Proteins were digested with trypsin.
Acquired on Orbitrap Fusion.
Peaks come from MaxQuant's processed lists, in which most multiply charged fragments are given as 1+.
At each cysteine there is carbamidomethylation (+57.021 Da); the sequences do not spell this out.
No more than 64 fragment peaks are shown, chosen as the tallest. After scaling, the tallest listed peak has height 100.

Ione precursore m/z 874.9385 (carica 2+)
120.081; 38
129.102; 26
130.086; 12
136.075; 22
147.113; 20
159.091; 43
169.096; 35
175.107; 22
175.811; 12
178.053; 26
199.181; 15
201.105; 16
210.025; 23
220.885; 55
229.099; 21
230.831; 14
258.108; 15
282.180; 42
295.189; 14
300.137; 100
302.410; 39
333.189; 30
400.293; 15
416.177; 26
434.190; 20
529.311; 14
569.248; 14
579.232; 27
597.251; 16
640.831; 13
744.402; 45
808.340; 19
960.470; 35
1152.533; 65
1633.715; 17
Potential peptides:
* MPALTQFTDGTGPVWK, probability 90%
Modified residues: none | Elemental formula: C80H121N19O23S | Share of listed intensity explained: 46% | Cleavages seen: 7 of 15 | Order not shown by the fragments: M1-P2, L4-F7, T8-D9, G10-G12, P13-V14
Assignments: y1+ at 147.11; y2+ at 333.19; y4+ at 529.31; y7+ at 744.40; y9+ at 960.47; b2+ at 229.10; b3+ at 300.14; y1-H2O+ at 129.10; y1-NH3+ at 130.09; a2+ at 201.11; internal PAL at 282.18; immonium F at 120.08; immonium W at 159.09